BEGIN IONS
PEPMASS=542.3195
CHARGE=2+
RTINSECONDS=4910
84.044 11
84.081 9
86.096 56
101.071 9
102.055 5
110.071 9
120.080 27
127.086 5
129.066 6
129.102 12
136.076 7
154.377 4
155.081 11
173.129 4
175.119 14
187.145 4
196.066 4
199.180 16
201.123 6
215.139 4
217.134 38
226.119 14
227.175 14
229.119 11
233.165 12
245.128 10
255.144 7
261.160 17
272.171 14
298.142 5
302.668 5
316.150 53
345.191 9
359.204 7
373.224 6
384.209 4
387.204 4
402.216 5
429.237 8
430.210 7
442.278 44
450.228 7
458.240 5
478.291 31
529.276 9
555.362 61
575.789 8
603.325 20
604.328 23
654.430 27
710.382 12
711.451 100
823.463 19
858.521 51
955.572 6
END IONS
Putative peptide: AGPFGVLGLPR (confident, 99%)
PTMs: none
Chemical formula: C51H82N14O12
Monoisotopic mass: 1082.6237 Da
Protein: Metallo-beta-lactamase domain-containing protein (TGME49_231150, A0A125YRU0)
Protein positions: 315-325
Species: Toxoplasma gondii
Observed mass: 1082.624 Da
Stretches of unproven order: A1-G2, G8-L9
Identified fragments: immonium L/I 86.096; a2 101.071; immonium F 120.080; int(GP-CO) 127.086; b2 129.066; int(GP) 155.081; y1 175.119; int(PF-CO) 217.134; b3 226.119; int(PF) 245.128; y2-NH3 255.144; y2 272.171; a5 402.216; b5 430.210; y4 442.278; y9^2+ 478.291; b6 529.276; y5 555.362; y6 654.430; y7 711.451; y8 858.521; y9 955.572

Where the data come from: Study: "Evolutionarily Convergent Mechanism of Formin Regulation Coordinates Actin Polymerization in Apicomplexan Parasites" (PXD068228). Organism of origin: Toxoplasma gondii ME49. Sample conditions: strain: ME49; extract: in-gel tryptic digest. Digestion: trypsin. Measurements were performed with Orbitrap Eclipse as the instrument.